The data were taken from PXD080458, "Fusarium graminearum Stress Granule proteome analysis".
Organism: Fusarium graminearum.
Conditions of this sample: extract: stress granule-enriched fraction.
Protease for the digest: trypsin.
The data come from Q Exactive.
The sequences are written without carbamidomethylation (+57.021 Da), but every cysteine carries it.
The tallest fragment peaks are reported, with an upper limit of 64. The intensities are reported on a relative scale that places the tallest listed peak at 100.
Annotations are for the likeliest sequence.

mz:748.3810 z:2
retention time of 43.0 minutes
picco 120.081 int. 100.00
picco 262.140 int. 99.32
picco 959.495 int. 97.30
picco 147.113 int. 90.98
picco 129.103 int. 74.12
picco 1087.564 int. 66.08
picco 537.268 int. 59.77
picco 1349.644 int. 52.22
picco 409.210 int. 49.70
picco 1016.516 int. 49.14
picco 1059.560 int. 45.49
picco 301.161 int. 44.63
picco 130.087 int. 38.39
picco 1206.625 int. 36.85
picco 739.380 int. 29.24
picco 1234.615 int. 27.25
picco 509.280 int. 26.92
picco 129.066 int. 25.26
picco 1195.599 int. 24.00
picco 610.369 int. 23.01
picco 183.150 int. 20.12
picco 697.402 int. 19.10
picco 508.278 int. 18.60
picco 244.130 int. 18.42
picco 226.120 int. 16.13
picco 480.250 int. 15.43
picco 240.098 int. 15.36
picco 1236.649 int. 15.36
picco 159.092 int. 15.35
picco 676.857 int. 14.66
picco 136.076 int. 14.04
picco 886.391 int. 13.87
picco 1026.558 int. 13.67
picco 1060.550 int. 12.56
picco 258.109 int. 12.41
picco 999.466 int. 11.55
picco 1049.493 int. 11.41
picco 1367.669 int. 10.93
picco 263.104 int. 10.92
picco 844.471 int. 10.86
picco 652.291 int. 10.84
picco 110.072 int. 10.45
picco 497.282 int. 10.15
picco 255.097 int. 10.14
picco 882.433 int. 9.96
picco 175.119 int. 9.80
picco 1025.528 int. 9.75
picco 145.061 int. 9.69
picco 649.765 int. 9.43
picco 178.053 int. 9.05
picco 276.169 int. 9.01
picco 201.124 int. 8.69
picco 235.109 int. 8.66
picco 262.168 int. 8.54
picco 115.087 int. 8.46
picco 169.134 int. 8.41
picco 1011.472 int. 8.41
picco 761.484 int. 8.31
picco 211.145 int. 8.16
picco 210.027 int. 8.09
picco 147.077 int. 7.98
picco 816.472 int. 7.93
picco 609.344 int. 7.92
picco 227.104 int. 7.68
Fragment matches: immonium F = 120.08, GA internal = 129.07, y1-H2O = 129.10, y1-NH3 = 130.09, b2 = 145.06, y1 = 147.11, LS internal = 201.12, SF internal = 235.11, y2-H2O = 244.13, y2 = 262.14, FD internal = 263.10, b3 = 301.16, y3 = 409.21, y4 = 480.25, b5 = 497.28, y5 = 537.27, b6 = 610.37, y6 = 652.29, b7 = 697.40, prec-H2O^2 = 739.38, a8 = 816.47, b8 = 844.47, y8 = 886.39, b9 = 959.50, y9 = 999.47, b10 = 1016.52, a11 = 1059.56, b11 = 1087.56, y11 = 1195.60, a12 = 1206.63, b12 = 1234.62, b13 = 1349.64
Possible identities:
- GSRPVLSFDGAFDK (0.99)
Modifications: none; Molecular formula: C67H102N18O21; Monoisotopic mass: 1494.7467 Da; Backbone bonds with an ion: 11 of 13; Source protein: Brix domain-containing protein (FUG_LOCUS72809, A0A4U9EJ94); Position in protein: 129-142; Organism: Gibberella zeae; Observed mass: 1494.747 Da; Order not fixed by the main ion series: G1-S2, P4-V5